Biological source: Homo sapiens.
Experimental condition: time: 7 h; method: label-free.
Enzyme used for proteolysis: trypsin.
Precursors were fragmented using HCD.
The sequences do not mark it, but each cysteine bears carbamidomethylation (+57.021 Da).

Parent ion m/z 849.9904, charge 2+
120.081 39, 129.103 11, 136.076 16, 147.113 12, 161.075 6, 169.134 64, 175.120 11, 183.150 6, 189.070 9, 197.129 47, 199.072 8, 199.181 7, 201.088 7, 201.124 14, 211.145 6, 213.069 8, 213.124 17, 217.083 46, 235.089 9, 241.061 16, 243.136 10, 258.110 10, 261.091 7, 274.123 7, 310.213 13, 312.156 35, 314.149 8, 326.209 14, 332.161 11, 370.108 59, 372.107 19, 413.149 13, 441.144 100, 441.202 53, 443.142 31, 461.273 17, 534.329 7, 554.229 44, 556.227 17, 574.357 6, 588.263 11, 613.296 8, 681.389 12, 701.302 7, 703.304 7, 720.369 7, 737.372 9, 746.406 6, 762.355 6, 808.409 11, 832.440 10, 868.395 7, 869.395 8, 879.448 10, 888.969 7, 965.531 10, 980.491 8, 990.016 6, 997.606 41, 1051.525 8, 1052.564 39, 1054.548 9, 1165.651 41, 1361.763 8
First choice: (-17.03)-QLIPVISDYLLSNLK (prob. 99%)
Molecular formula: C80H131N17O23
Calculated mass: 1697.9604 Da
Precursor error: +3.5 ppm
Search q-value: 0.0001
Source protein: Huntingtin (HTT, P42858)
Location: 2801-2815
Protein's organism: Homo sapiens
Precursor neutral mass: 1697.966 Da
Order not shown by the fragments: Q1-I3, P4-V5, D8-L10, S12-L14
Fragment annotation: 129.103 y1-18; 136.076 immonium Y; 147.113 y1; 197.129 a2; 310.213 a3; 461.273 y4; 534.329 b5; 574.357 y5; 681.389 y12^2; 832.440 b8-17; 965.531 y8; 1052.564 y9; 1165.651 y10; 1361.763 y12
Looks chimeric with: LCYVALDFEQEMATAASSSSLEK/3 at m/z 850.73, with 274.123 b2; 737.372 y7; 808.409 y8; 879.448 y9; 980.491 y10; 1051.525 y11